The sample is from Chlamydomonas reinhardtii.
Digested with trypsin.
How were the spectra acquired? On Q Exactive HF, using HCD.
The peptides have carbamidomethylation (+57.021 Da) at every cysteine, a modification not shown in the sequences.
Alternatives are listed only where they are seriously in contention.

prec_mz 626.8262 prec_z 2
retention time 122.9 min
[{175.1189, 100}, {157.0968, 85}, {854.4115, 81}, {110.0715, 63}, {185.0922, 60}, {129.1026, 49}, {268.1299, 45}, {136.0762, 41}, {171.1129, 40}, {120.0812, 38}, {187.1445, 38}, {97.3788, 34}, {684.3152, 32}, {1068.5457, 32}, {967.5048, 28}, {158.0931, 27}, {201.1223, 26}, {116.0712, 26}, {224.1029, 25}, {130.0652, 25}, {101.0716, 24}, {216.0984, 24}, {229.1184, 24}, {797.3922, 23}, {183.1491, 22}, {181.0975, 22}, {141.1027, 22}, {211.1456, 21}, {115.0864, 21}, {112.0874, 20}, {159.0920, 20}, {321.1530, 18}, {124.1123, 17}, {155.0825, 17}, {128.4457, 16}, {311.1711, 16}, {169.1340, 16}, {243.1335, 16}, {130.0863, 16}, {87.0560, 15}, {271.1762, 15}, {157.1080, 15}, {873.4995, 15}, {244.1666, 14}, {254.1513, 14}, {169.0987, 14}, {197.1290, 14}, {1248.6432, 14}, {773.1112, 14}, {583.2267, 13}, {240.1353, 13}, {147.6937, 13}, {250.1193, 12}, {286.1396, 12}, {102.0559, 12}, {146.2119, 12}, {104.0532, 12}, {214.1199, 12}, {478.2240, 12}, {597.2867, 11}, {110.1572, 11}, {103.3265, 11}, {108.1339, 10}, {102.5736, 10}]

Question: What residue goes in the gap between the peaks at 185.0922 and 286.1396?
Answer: A difference of 101.0474 is observed; it matches threonine (T), residue mass 101.0477.

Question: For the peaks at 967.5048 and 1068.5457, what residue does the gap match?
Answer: It works out to 101.0409, which fits threonine (T) (residue mass 101.0477).

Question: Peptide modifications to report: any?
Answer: No.

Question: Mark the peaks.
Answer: 175.1189 -> y1, 597.2867 -> y4, 684.3152 -> y5, 797.3922 -> y6, 854.4115 -> y7, 967.5048 -> y8, 1068.5457 -> y9, 185.0922 -> b2, 286.1396 -> b3, 157.1080 -> y1-H2O, 158.0931 -> y1-NH3, 321.1530 -> y2-NH3, 268.1299 -> b3-H2O, 157.0968 -> a2, 101.0716 -> imm Q, 104.0532 -> imm M, 112.0874 -> imm R-NH3, 136.0762 -> imm Y

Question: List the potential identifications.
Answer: SPTIGLSQMYR [very strong, 99%]

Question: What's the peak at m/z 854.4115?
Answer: m/z 854.4115 represents y7, namely the last 7 residues (GLSQMYR), charge 1+.

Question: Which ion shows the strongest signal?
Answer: You are looking at y1 at m/z 175.1189, which corresponds to the last residue (R), charge 1+.

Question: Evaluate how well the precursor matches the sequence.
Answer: Expected m/z 626.8214; deviation +7.7 ppm.